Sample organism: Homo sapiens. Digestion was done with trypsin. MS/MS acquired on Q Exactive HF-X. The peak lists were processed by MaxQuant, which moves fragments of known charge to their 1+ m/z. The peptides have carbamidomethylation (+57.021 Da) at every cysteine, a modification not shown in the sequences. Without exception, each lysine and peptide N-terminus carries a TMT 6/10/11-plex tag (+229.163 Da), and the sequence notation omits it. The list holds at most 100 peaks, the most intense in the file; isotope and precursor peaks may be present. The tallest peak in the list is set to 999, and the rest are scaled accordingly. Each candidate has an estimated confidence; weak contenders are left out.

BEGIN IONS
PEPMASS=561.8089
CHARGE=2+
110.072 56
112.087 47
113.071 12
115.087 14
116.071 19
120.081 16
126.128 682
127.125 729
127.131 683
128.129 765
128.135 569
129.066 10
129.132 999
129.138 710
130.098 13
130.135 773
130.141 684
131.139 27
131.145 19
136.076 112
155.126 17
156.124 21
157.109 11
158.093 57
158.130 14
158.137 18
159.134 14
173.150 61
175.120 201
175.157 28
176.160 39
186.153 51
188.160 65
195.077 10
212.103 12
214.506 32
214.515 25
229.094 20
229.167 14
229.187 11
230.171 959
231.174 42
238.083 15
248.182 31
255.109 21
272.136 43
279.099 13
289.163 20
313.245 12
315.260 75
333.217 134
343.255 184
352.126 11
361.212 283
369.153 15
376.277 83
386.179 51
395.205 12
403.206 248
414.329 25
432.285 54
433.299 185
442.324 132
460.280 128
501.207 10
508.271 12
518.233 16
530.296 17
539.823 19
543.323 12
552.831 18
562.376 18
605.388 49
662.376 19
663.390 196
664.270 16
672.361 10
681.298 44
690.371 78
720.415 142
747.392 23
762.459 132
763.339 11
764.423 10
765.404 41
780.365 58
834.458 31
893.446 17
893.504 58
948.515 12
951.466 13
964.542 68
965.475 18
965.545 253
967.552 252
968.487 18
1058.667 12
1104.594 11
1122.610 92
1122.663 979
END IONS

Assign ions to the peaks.
immonium R-NH3 at 112.087; reporter ion at 126.128; reporter ion at 127.125; reporter ion at 127.131; reporter ion at 128.129; reporter ion at 128.135; reporter ion at 129.132; reporter ion at 129.138; reporter ion at 130.135; reporter ion at 130.141; reporter ion at 131.139; reporter ion at 131.145; immonium Y at 136.076; y1-H2O at 157.109; y1-NH3 at 158.093; y1 at 175.120; whole tag at 230.171; whole tag isotope at 231.174; y2-NH3 at 272.136; y2 at 289.163; a1 at 315.260; b1 at 343.255; y3-NH3 at 386.179; y3 at 403.206; a2 at 414.329; b2 at 442.324; y4-NH3 at 501.207; y4 at 518.233; b3 at 605.388; y5-NH3 at 664.270; y5 at 681.298; b4 at 720.415; y6-NH3 at 763.339; y6 at 780.365; b5 at 834.458; precursor at 1122.610

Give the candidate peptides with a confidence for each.
LVYDNNR - confident

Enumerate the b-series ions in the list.
b1, b2, b3, b4 and b5.

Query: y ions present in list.
y1, y2, y3, y4, y5 and y6.